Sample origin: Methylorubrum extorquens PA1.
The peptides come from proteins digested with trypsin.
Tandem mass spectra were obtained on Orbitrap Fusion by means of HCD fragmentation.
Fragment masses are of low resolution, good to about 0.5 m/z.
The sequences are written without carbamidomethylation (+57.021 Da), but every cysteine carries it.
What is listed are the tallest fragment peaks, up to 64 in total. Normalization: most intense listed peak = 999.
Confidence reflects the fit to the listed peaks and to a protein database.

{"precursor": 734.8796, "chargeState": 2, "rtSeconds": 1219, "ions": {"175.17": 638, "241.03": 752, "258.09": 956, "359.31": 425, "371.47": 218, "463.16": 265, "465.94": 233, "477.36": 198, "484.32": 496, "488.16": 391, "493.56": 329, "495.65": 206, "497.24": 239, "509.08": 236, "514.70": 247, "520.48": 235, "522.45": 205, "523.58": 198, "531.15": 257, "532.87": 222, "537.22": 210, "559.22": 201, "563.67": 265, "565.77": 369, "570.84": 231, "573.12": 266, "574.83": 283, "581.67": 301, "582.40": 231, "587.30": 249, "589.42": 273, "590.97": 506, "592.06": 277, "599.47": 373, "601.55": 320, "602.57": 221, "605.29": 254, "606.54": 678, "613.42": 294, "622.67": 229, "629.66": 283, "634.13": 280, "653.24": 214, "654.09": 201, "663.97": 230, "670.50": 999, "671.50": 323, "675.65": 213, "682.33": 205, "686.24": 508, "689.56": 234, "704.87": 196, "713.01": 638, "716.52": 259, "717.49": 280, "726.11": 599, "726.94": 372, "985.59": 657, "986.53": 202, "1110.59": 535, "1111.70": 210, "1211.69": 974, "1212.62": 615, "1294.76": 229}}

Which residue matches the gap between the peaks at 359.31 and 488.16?
The separation is 128.85, consistent with glutamate (E) at residue mass 129.04.

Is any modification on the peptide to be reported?
None.

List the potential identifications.
TRPEAGGPSGAEALR (prob. 99%)

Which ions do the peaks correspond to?
175.17 is y1, 258.09 is b2, 359.31 is y3, 484.32 is b4, 488.16 is y4, 493.56 is y11 2+, 606.54 is y13 2+, 726.11 is precursor-H2O 2+, 985.59 is y11, 986.53 is y11 isotope, 1110.59 is b12, 1111.70 is b12 isotope, 1211.69 is y13, 1212.62 is y13 isotope, 1294.76 is b14

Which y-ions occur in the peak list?
y1, y3, y4, y11 and y13.

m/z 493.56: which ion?
At m/z 493.56 the ion is y11 2+, which denotes the last 11 residues (AGGPSGAEALR), charge 2+.